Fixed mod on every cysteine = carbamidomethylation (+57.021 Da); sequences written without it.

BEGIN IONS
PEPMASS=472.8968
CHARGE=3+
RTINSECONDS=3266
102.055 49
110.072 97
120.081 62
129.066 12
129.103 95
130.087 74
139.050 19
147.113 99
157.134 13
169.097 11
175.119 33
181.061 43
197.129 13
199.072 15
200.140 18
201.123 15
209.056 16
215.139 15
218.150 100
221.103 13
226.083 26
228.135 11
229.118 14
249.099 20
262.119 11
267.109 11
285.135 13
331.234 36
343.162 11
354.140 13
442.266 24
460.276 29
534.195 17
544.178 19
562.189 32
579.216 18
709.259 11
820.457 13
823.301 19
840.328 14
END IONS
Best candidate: ENSEHFNVEIAK
How sure: 90%
Mods: none | Elemental formula: C61H93N17O22 | Calculated monoisotopic mass: 1415.6681 Da | Error: +0.3 ppm | Bonds covered: 5 of 11 | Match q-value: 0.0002 | Protein: DNA-directed RNA polymerase subunit epsilon (rpoY, Q931U1) | Taxon: Staphylococcus aureus
Matched peaks: y2 218.150, y1 147.113, imm. H 110.072, y1-H2O 129.103, y1-NH3 130.087, imm. F 120.081, a1 102.055, y3 331.234, y4 460.276, b2-H2O 226.083, y4-H2O 442.266, int(EH-H2O) 249.099, b5-H2O 579.216, y2-H2O 200.140, y2-NH3 201.123, int(VE) 229.118, b7-H2O 840.328, int(SEH) 354.140, y7 820.457, int(HF) 285.135, int(EH) 267.109, int(NVE) 343.162, int(FN) 262.119

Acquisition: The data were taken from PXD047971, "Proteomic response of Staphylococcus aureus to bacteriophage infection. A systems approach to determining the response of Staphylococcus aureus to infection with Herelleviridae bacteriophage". The sample was prepared from Staphylococcus aureus. Experimental condition: strain: SA191REV (sequence type 239); material: cells; medium: LB. Peptides were generated by digestion with trypsin. Instrument = Q Exactive HF.